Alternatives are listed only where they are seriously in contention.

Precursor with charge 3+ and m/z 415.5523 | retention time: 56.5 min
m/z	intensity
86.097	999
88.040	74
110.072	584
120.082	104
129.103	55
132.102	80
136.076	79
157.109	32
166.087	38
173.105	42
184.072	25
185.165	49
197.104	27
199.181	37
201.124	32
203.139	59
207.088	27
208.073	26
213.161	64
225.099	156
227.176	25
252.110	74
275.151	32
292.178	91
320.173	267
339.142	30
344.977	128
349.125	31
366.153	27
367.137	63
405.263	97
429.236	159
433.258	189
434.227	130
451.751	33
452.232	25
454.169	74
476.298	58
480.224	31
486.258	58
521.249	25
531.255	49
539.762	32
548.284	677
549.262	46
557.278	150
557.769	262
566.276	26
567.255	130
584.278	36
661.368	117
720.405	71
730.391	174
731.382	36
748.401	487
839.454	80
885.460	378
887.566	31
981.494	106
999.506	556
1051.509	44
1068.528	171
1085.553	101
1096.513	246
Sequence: RYLDLSHNNL (99%)
Elemental formula: C54H85N17O17
Cleavages seen: 8 of 9
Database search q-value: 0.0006
Precursor neutral mass: 1243.635 Da
Stretches of unproven order: R1-Y2
Assigned peaks:
86.097	999	imm(L/I)
88.040	74	imm(D)
110.072	584	imm(H)
120.082	104	none
129.103	55	none
132.102	80	y1
136.076	79	imm(Y)
157.109	32	none
166.087	38	none
173.105	42	none
184.072	25	none
185.165	49	none
197.104	27	internal SH-CO
199.181	37	none
201.124	32	internal LS
203.139	59	none
207.088	27	internal SH-H2O
208.073	26	none
213.161	64	none
225.099	156	internal SH
227.176	25	none
252.110	74	internal HN
275.151	32	none
292.178	91	a2
320.173	267	b2
339.142	30	internal SHN
344.977	128	none
349.125	31	none
366.153	27	internal HNN
367.137	63	none
405.263	97	a3
429.236	159	internal LDLS
433.258	189	b3
434.227	130	b7-H2O^2
451.751	33	none
452.232	25	none
454.169	74	none
476.298	58	none
480.224	31	y4-NH3
486.258	58	none
521.249	25	none
531.255	49	b4-NH3
539.762	32	none
548.284	677	b4
549.262	46	none
557.278	150	b9^2
557.769	262	none
566.276	26	none
567.255	130	y5-NH3
584.278	36	y5
661.368	117	b5
720.405	71	a6
730.391	174	b6-H2O
731.382	36	none
748.401	487	b6
839.454	80	none
885.460	378	b7
887.566	31	none
981.494	106	b8-H2O
999.506	556	b8
1051.509	44	none
1068.528	171	none
1085.553	101	none
1096.513	246	b9-NH3

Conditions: The biological source of the sample is Homo sapiens. Sample details: extract: MHC class I immunoprecipitated peptides. Data were acquired on peptides that had not been treated with a protease. Measured on orbitrap.